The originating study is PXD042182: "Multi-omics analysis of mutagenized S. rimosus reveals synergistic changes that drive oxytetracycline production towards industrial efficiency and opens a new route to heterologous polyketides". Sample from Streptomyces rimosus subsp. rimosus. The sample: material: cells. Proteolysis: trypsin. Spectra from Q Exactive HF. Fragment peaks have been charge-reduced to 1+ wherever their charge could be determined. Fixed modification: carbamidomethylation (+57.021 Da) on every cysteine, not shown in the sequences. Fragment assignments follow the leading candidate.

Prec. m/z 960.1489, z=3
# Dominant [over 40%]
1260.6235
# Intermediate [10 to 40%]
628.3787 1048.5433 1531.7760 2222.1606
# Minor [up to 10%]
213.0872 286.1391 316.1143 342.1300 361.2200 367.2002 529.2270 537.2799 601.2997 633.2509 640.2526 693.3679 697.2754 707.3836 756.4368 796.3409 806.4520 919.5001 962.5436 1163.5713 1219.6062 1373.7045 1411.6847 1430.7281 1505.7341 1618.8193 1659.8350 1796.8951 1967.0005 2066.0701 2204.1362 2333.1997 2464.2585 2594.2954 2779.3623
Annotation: 361.2200 y3 +SVR | 628.3787 y6 +PGL | 756.4368 y7 +Q | 919.5001 y8 +Y | 1048.5433 y9 +E | 1163.5713 y10 +D | 1260.6235 y11 +P | 1373.7045 y12 +I | 1430.7281 y13 +G | 1531.7760 y14 +T | 1659.8350 y15 +Q | 1796.8951 y16 +H | 1967.0005 y18 +GL | 2066.0701 y19 +V | 2222.1606 y21 +GV | 2464.2585 y23 +NQ | 2779.3623 y26 +GEE | 286.1391 b3 +VGE | 529.2270 b5 +EN | 1219.6062 b12 | 1505.7341 b15 +QTG | 1618.8193 b16 +I | 2204.1362 y21-H2O | 2333.1997 y22-NH3 | 640.2526 b6-NH3 | 697.2754 b7-NH3 | 796.3409 b8-NH3 | 601.2997 b12-H2O²⁺ | 213.0872 internal-PD | 316.1143 internal-GEE | 342.1300 internal-PDE | 633.2509 internal-PDEYQ
Top candidate: VGEENQGVVGLHQTGIPDEYQPGLSVR
Chance of being right: 0.99
Molecular formula: C124H196N36O43; Calculated monoisotopic mass: 2877.4257 Da; Intensity explained: 91%; Cleavages seen: 19 of 26; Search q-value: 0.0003; Protein: Major membrane protein I (mmpI3, A0ABY3YTV6); Location: 408-434; Precursor neutral mass: 2877.425 Da